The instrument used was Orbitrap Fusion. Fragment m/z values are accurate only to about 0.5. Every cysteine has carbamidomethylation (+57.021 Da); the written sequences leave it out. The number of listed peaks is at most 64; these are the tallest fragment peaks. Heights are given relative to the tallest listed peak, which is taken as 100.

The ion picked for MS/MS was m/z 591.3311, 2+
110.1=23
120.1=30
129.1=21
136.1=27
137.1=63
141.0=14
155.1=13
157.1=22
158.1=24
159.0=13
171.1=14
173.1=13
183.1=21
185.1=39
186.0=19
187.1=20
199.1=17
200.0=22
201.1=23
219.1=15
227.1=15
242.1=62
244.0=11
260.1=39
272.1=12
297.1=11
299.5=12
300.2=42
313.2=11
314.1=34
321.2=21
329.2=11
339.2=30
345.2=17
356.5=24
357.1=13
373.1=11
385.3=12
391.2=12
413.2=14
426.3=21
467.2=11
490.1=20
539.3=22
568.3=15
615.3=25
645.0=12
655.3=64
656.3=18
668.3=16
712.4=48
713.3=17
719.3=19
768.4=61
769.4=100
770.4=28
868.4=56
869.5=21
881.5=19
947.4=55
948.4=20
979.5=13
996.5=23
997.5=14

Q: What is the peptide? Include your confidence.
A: NAQVTELLQR[Label:13C(6)15N(4)]
Match probability: 99%

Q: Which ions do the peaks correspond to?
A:
158.1: a2+
185.1: y1+
186.0: b2+
297.1: b3-NH3+
313.2: y2+
314.1: b3+
385.3: y6++ or a4+
413.2: b4+
426.3: y3+
539.3: y4+
615.3: a6+
668.3: y5+
769.4: y6+
770.4: y6+ isotope
868.4: y7+
979.5: b9-H2O+ or y8-NH3+
996.5: y8+

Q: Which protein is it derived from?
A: Signal transducer and activator of transcription 2 (STAT2, P52630), residues 301 to 310.